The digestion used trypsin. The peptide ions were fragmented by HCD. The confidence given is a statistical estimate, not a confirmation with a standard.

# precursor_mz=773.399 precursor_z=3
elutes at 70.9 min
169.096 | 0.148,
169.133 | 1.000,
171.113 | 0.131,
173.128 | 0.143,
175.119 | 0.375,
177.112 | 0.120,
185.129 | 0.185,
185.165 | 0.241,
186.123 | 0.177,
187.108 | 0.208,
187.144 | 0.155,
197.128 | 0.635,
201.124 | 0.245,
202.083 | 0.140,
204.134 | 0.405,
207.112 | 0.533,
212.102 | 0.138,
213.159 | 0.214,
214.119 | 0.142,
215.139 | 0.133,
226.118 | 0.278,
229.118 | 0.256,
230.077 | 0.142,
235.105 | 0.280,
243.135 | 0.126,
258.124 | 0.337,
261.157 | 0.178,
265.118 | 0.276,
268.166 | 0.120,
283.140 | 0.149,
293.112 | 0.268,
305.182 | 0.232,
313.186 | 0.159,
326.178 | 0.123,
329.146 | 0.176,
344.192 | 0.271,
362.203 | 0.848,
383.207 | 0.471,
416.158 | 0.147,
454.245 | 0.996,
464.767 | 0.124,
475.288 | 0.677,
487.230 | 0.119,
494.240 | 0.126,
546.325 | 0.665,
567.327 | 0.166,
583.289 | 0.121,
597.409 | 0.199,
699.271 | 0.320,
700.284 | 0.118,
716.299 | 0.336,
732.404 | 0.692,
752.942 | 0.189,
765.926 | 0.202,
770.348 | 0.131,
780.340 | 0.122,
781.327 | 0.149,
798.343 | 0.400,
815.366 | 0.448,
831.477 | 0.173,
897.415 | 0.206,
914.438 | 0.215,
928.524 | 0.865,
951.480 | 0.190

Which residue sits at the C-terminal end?
Lysine (K).

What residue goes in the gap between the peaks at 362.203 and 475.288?
Difference 113.085, in line with leucine or isoleucine (L/I) (residue mass 113.084).

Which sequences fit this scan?
#1 VSNWDNVVLAYEPVWAIGTGK (0.99)

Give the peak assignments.
* 169.096 = b2-H2O
* 169.133 = internal PV-CO
* 171.113 = internal IG
* 185.129 = internal LA
* 185.165 = internal VL-CO
* 186.123 = y2-H2O
* 187.108 = b2
* 197.128 = internal PV
* 202.083 = internal SN
* 204.134 = y2
* 207.112 = internal AY-CO
* 213.159 = internal VL
* 214.119 = internal NV
* 230.077 = internal DN
* 235.105 = internal AY
* 258.124 = internal WA
* 265.118 = internal YE-CO
* 283.140 = b3-H2O
* 293.112 = internal YE
* 305.182 = y3
* 313.186 = internal NVV
* 329.146 = internal DNV
* 344.192 = y4-H2O
* 362.203 = y4
* 383.207 = internal PVW
* 416.158 = internal NWD
* 454.245 = internal PVWA
* 464.767 = y9^2
* 475.288 = y5
* 487.230 = b4
* 546.325 = y6
* 567.327 = internal PVWAI
* 699.271 = b6-NH3
* 716.299 = b6
* 732.404 = y7
* 798.343 = b7-NH3
* 815.366 = b7
* 831.477 = y8
* 897.415 = b8-NH3
* 914.438 = b8
* 928.524 = y9

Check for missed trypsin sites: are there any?
There are none.